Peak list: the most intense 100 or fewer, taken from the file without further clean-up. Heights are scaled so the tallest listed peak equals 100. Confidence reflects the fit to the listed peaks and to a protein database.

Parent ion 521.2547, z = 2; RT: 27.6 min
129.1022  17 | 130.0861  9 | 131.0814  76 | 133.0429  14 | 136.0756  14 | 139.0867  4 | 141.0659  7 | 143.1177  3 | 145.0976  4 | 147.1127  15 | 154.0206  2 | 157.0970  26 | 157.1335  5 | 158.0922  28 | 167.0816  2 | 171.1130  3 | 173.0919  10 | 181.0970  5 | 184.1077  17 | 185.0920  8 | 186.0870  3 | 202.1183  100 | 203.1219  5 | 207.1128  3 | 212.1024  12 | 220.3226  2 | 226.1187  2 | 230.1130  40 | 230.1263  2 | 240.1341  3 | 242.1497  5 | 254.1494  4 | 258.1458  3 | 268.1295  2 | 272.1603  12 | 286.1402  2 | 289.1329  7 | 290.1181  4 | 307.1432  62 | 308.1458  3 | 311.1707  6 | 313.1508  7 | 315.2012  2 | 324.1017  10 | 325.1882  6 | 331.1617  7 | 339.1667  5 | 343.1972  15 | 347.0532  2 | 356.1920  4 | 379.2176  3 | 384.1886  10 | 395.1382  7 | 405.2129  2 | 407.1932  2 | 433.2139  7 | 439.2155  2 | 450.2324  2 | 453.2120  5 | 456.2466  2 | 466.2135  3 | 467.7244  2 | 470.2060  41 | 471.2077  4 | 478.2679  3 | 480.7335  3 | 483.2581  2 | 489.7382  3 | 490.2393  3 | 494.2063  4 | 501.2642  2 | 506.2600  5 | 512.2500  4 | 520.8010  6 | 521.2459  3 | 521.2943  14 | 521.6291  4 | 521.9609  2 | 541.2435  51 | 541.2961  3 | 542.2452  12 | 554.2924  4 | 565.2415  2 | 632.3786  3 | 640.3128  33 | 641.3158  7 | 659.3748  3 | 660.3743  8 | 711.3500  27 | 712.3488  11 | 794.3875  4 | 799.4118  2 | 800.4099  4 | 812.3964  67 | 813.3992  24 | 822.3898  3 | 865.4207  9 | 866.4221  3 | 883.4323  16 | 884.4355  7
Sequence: (+57.02)-TATAVAYC(+57.02)K
Match confidence: 0.75
Other contenders: none of these (prob. 0.25)
Observed mass: 1040.495 Da
Matched peaks: 129.1022 (y1-H2O), 130.0861 (y1-NH3), 131.0814 (a1), 133.0429 (Imm-C(cam)), 136.0756 (Imm-Y), 143.1177 (int(AV-CO)), 145.0976 (int(AT-CO)), 147.1127 (y1), 171.1130 (int(AV)), 173.0919 (int(AT)), 202.1183 (a2), 203.1219 (a2 13C), 212.1024 (b2-H2O), 230.1130 (b2), 242.1497 (int(AVA)), 254.1494 (int(TAV-H2O)), 272.1603 (int(TAV)), 289.1329 (y2-H2O), 290.1181 (y2-NH3), 307.1432 (y2), 308.1458 (y2 13C), 313.1508 (b3-H2O), 324.1017 (int(YC(+57.02))), 331.1617 (b3), 343.1972 (int(ATAV)), 384.1886 (b4-H2O), 395.1382 (int(AYC(+57.02))), 405.2129 (int(AVAY)), 433.2139 (y8-H2O²⁺), 470.2060 (y3), 471.2077 (y3 13C), 483.2581 (b5-H2O), 494.2063 (int(VAYC(+57.02))), 501.2642 (b5), 512.2500 (prec-H2O²⁺), 541.2435 (y4), 542.2452 (y4 13C), 554.2924 (b6-H2O), 640.3128 (y5), 641.3158 (y5 13C), 711.3500 (y6), 712.3488 (y6 13C), 794.3875 (y7-H2O), 812.3964 (y7), 813.3992 (y7 13C), 865.4207 (y8-H2O), 866.4221 (y8-H2O 13C), 883.4323 (y8), 884.4355 (y8 13C)

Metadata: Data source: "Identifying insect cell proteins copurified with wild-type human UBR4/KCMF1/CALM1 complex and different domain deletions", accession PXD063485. Sample from Trichoplusia ni. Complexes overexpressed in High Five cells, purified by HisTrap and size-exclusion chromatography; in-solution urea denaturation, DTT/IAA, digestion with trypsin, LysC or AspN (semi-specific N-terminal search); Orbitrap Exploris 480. Recorded for this sample: strain: High Five cells; material: purified recombinant human UBR4/KCMF1/CALM1 complex with copurified insect proteins; extract: HisTrap affinity and size-exclusion purification. Cleavage enzyme: trypsin. Spectra from Orbitrap Exploris 480, fragmentation method HCD.